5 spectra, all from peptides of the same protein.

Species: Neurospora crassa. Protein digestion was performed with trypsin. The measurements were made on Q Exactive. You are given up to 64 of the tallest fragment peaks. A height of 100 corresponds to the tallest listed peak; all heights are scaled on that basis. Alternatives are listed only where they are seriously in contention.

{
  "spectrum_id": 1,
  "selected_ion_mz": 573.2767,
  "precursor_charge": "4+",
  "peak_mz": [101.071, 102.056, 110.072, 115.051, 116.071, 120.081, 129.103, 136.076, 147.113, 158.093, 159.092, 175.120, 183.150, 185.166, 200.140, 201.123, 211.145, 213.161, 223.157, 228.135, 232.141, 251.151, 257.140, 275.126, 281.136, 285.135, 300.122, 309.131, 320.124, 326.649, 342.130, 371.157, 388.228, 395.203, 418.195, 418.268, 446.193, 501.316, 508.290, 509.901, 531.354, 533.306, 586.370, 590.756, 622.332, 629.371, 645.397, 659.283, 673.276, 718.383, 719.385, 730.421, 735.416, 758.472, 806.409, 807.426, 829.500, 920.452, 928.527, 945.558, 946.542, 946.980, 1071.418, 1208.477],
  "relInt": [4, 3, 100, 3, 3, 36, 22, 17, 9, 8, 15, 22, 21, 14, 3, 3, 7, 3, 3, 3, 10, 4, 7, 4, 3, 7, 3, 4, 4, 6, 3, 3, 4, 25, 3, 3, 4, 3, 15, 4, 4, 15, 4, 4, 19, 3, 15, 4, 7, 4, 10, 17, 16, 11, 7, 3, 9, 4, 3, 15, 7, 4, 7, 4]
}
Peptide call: GGGHHSFEDFHHPILNLYGR
P(correct): 99%
Fragment ions: 102.056 -> imm. E, 110.072 -> imm. H, 115.051 -> b2, 120.081 -> imm. F, 136.076 -> imm. Y, 158.093 -> y1-NH3, 175.120 -> y1, 183.150 -> int. PI-CO, 200.140 -> int. LN-CO, 211.145 -> int. PI, 228.135 -> int. LN, 232.141 -> y2, 257.140 -> int. FH-CO, 275.126 -> int. HH, 281.136 -> a4, 285.135 -> int. FH, 309.131 -> b4, 395.203 -> y3, 418.195 -> a5, 446.193 -> b5, 508.290 -> y4, 533.306 -> y9-NH3++, 622.332 -> y5, 673.276 -> b12++, 718.383 -> y6-NH3, 735.416 -> y6, 928.527 -> y8-NH3, 945.558 -> y8, 1071.418 -> b10, 1208.477 -> b11

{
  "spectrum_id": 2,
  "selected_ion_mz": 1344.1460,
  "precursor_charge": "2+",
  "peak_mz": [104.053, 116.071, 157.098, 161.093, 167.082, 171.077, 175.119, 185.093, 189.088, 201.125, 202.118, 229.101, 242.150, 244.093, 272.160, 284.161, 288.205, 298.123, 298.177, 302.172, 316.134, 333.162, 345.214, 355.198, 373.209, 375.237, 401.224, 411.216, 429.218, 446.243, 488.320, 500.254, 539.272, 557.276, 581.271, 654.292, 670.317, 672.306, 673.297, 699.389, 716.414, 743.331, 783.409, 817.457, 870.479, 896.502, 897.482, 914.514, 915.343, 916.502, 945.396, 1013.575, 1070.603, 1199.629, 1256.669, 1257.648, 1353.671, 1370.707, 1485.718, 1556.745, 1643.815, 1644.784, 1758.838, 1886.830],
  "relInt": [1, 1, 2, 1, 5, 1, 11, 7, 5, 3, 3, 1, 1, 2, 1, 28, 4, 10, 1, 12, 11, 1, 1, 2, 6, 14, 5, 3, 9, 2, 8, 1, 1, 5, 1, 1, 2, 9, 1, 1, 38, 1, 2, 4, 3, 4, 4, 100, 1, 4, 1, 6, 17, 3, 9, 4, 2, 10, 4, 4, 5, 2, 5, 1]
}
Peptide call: TSLAPSMLQDSADNGEGVPTPMLSIR
P(correct): 90%
Fragment ions: 104.053 -> imm. M, 157.098 -> int. GV, 161.093 -> a2, 167.082 -> int. PS-H2O, 171.077 -> b2-H2O, 175.119 -> y1, 185.093 -> int. PS, 189.088 -> b2, 201.125 -> int. SL, 229.101 -> int. PM, 242.150 -> int. LQ, 244.093 -> int. QD, 272.160 -> int. SLA, 284.161 -> b3-H2O, 288.205 -> y2, 298.123 -> int. PSM-H2O, 298.177 -> int. VPT, 302.172 -> b3, 316.134 -> int. PSM, 345.214 -> a4, 355.198 -> b4-H2O, 373.209 -> b4, 375.237 -> y3, 429.218 -> int. PSML, 488.320 -> y4, 539.272 -> b6-H2O, 557.276 -> int. PSMLQ, 670.317 -> b7-H2O, 672.306 -> int. PSMLQD, 699.389 -> y6-NH3, 716.414 -> y6, 783.409 -> b8-H2O, 817.457 -> y7, 896.502 -> y8-H2O, 897.482 -> y8-NH3, 914.514 -> y8, 1013.575 -> y9, 1070.603 -> y10, 1199.629 -> y11, 1256.669 -> y12, 1353.671 -> y13-NH3, 1370.707 -> y13, 1485.718 -> y14, 1556.745 -> y15, 1643.815 -> y16, 1758.838 -> y17

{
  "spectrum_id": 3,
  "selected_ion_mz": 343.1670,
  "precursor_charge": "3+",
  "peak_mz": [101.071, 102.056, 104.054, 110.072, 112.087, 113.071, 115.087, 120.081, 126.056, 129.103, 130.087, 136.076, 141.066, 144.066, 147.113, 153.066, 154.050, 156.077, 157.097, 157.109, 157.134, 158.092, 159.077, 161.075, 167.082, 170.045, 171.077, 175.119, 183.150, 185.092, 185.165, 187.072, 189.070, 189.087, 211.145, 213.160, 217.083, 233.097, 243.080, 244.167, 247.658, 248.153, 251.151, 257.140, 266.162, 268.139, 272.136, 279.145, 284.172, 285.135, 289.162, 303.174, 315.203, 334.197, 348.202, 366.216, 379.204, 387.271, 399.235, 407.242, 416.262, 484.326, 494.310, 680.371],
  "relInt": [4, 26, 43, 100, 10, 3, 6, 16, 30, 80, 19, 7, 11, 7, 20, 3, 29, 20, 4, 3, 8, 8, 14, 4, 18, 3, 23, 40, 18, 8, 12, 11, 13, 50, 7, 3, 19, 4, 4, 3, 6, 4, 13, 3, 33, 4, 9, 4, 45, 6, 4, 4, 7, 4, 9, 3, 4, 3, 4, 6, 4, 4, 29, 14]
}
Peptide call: SEMGEPIHK
P(correct): 98%
Fragment ions: 102.056 -> imm. E, 104.054 -> imm. M, 110.072 -> imm. H, 129.103 -> y1-H2O, 130.087 -> y1-NH3, 147.113 -> y1, 189.087 -> a2, 217.083 -> b2, 247.658 -> y4++, 266.162 -> y2-H2O, 284.172 -> y2, 303.174 -> y5-H2O++, 348.202 -> int. PIH, 494.310 -> y4, 680.371 -> y6

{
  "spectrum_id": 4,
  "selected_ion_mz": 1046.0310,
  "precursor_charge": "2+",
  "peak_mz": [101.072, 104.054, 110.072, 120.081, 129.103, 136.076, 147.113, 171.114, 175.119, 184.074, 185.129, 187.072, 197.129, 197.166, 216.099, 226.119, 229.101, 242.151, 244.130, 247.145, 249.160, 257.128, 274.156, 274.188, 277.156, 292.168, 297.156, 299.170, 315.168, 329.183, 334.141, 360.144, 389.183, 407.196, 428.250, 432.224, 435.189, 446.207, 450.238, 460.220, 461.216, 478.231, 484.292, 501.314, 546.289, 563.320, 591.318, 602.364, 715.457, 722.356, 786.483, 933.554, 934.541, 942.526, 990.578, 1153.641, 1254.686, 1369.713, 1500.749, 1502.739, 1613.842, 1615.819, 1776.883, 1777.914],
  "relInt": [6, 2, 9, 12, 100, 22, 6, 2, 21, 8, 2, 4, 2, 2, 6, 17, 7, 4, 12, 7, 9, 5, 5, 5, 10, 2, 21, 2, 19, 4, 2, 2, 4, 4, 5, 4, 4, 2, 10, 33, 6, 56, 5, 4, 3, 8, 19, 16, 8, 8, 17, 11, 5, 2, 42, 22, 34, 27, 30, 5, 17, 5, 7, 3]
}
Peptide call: ADKYLMDTYGFAITNIVR
P(correct): 99%
Fragment ions: 104.054 -> imm. M, 120.081 -> imm. F, 136.076 -> imm. Y, 175.119 -> y1, 185.129 -> int. AI, 187.072 -> b2, 216.099 -> int. TN, 244.130 -> int. DK, 249.160 -> int. YL-CO, 274.188 -> y2, 277.156 -> int. YL, 292.168 -> int. KY, 297.156 -> b3-H2O, 315.168 -> b3, 329.183 -> int. ITN, 407.196 -> int. DKY, 428.250 -> int. TNIV, 450.238 -> a4, 460.220 -> b4-H2O, 478.231 -> b4, 484.292 -> y4-NH3, 501.314 -> y4, 563.320 -> a5, 591.318 -> b5, 602.364 -> y5, 722.356 -> b6, 786.483 -> y7, 933.554 -> y8, 990.578 -> y9, 1153.641 -> y10, 1254.686 -> y11, 1369.713 -> y12, 1500.749 -> y13, 1613.842 -> y14

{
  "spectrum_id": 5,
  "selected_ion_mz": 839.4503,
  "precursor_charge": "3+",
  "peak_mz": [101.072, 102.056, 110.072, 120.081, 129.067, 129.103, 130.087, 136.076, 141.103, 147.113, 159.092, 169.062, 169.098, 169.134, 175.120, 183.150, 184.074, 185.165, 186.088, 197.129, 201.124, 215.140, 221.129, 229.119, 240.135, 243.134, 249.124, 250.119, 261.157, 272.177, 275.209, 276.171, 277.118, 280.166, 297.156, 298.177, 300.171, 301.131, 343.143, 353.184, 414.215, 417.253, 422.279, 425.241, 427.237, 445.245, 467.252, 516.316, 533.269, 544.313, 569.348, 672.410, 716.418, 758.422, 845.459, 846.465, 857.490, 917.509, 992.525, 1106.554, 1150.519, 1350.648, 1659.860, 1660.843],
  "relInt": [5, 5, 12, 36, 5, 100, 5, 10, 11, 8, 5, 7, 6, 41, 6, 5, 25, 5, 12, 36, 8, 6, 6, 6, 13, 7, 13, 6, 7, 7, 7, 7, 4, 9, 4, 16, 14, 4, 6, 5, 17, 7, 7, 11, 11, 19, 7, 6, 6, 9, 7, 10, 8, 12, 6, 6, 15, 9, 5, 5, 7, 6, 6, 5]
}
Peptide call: GQKPVTFVPVLDENFEFFFKK
P(correct): 99%
Fragment ions: 101.072 -> imm. Q, 102.056 -> imm. E, 120.081 -> imm. F, 129.103 -> y1-H2O, 130.087 -> y1-NH3, 147.113 -> y1, 169.062 -> b2-NH3, 186.088 -> b2, 275.209 -> y2, 280.166 -> int. PVT-H2O, 297.156 -> b3-NH3, 298.177 -> int. PVT, 422.279 -> y3, 425.241 -> int. PVLD, 445.245 -> int. PVTF, 544.313 -> int. PVTFV, 569.348 -> y4, 716.418 -> y5, 758.422 -> b7, 845.459 -> y6, 846.465 -> y6 iso1, 857.490 -> b8, 992.525 -> y7, 1106.554 -> y8, 1350.648 -> y10, 1659.860 -> y13

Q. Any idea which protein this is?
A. Fatty acid synthase subunit beta (cel-2, V5IMJ4).